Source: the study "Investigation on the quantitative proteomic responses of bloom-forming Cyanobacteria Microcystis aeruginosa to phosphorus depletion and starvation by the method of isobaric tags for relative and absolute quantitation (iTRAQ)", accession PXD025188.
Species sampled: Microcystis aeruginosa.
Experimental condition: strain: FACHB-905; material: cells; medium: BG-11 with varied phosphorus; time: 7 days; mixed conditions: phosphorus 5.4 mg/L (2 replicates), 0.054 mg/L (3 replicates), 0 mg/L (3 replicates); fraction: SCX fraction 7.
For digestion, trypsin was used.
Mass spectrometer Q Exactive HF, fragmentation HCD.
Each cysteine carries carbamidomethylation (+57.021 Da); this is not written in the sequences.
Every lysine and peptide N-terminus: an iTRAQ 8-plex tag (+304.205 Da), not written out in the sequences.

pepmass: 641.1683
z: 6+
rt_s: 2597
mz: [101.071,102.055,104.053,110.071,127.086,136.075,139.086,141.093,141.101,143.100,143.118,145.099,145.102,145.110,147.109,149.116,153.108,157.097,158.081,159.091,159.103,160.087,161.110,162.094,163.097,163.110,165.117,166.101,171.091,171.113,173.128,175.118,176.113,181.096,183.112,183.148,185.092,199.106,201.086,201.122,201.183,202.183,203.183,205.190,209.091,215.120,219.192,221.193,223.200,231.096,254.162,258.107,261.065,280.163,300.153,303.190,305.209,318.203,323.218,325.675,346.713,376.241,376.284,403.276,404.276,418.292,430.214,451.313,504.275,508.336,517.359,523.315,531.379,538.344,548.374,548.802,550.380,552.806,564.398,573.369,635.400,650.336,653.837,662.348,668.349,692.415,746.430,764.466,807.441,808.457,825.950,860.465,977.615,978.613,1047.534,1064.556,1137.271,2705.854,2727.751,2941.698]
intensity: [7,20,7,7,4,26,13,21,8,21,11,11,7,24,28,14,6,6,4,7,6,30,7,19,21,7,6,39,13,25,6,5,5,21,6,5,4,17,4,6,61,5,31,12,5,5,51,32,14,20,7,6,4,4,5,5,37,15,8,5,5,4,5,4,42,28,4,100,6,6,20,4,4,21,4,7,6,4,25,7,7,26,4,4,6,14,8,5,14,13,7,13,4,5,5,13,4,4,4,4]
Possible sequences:
1) VINDNFGLAEGLMTTVHSMTATQPTVDGPSK isolated at M+2 (fairly confident, 85%)
Modifications: only the fixed ones; Formula: C152[13C]14H271N43[15N]2O54S2; Theoretical neutral mass: 3838.9695 Da; Explained intensity: 28%; Cleavages seen: 11 of 30; From protein: Glyceraldehyde-3-phosphate dehydrogenase (MAE_34890, B0JMM6); Residues: 166-196; Protein's organism: Microcystis aeruginosa; Observed mass: 3840.966 Da (M+2 peak); Residues the ladder does not order: N3-D4, F6-G7, L8-Q23, P24-V26
Peak labels: 451.31: y1, 404.28: b1, 305.21: tag ion, 538.34: y2, 102.06: imm(E), 517.36: b2, 318.20: y3^2, 692.42: y4, 807.44: y5, 860.47: b5, 1064.56: b7, 746.43: b4, 101.07: imm(Q), 635.40: y3, 110.07: imm(H), 104.05: imm(M), 258.11: int(AEG), 1047.53: b7-17, 300.15: int(EGL), 376.28: a1, 346.71: y4^2, 552.81: y8^2